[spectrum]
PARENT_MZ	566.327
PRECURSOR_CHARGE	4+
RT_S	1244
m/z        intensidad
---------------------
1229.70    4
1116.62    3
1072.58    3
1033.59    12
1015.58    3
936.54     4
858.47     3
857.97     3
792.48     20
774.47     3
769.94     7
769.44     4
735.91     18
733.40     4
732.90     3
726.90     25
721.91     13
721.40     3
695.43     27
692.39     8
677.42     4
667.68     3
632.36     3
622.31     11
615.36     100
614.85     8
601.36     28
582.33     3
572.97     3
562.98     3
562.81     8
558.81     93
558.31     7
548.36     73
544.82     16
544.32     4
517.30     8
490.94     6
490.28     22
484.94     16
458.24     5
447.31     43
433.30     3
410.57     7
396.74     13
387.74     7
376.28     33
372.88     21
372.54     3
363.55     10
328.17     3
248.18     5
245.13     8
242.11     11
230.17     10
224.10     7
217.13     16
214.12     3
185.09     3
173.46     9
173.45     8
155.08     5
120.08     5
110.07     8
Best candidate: [+229.1629]-YNDK[+229.1629]HIPGSPFTAK[+229.1629]
How sure: very strong
Formula: C96[13C]12H167N22[15N]3O27; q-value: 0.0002; From protein: Filamin-B (FLNB, O75369); Species: Homo sapiens
Matched peaks:
- Imm-H, 110.07
- Imm-F, 120.08
- internal-PG, 155.08
- internal-SP, 185.09
- internal-PF-CO, 217.13
- internal-PGS-H2O, 224.10
- tag ion, 230.17
- internal-PGS, 242.11
- internal-PF, 245.13
- b5+++, 372.88
- y1, 376.28
- y5-H2O++, 387.74
- y5++, 396.74
- b6+++, 410.57
- y2, 447.31
- b4++, 490.28
- b9+++, 490.94
- y8++, 517.30
- y3, 548.36
- b5++, 558.81
- b6++, 615.36
- b3, 622.31
- y4-H2O, 677.42
- b8++, 692.39
- y4, 695.43
- b9-H2O++, 726.90
- b9++, 735.91
- y5-H2O, 774.47
- y5, 792.48
- b11++, 857.97
- b11++ isotope, 858.47
- y7, 936.54
- y8-H2O, 1015.58
- y8, 1033.59
- b5, 1116.62
- b6, 1229.70

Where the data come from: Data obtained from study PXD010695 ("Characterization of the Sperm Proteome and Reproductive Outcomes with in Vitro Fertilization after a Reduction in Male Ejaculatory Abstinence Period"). The analysed material came from Homo sapiens. The sample: material: sperm from semen; clinical group: normal. The digestion used trypsin. Instrument = Orbitrap Fusion; fragmentation = HCD.